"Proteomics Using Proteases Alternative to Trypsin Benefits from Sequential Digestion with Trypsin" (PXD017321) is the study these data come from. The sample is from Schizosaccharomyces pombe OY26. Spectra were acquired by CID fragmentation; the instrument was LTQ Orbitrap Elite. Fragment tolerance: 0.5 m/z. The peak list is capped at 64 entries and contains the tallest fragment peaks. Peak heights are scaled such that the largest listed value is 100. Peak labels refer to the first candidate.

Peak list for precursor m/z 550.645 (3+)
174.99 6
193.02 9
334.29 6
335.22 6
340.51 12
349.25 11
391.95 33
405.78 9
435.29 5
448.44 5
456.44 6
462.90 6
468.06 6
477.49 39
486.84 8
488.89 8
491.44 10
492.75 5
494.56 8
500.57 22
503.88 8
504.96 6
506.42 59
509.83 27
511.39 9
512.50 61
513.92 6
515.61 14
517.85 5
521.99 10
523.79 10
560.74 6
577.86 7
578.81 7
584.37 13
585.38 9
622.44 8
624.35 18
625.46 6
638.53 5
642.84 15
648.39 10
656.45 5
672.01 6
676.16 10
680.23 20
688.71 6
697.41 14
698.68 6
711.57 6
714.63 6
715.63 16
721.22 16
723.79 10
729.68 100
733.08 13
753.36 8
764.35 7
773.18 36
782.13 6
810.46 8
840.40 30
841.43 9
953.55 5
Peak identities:
  193.02 y2
  624.35 y6
  753.36 y7
  840.40 y8
  953.55 y9
  477.49 y9^2+
  676.16 y12^2+
  488.89 y13^3+
  512.50 y14^3+
  584.37 b5
  697.41 b6
  810.46 b7
  405.78 b7^2+
  513.92 b9^2+
  577.86 b10^2+
  680.23 b12^2+
  729.68 b13^2+
  486.84 b13^3+
  773.18 b14^2+
  174.99 y2-18
  349.25 y4 or b6^2+
  642.84 b11-17^2+ or b11-18^2+
  625.46 y6 13C
  841.43 y8 13C
Likeliest peptide: DAIRKLLSEKFGVSS, near certain, 99%
Modifications: none
Formula: C73H124N20O23
Calculated monoisotopic mass: 1648.9148 Da
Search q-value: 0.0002
Source protein: Pyruvate carboxylase (pyr1, Q9UUE1)
Position in protein: 993-1007
Taxon: Schizosaccharomyces pombe
Measured neutral mass: 1648.913 Da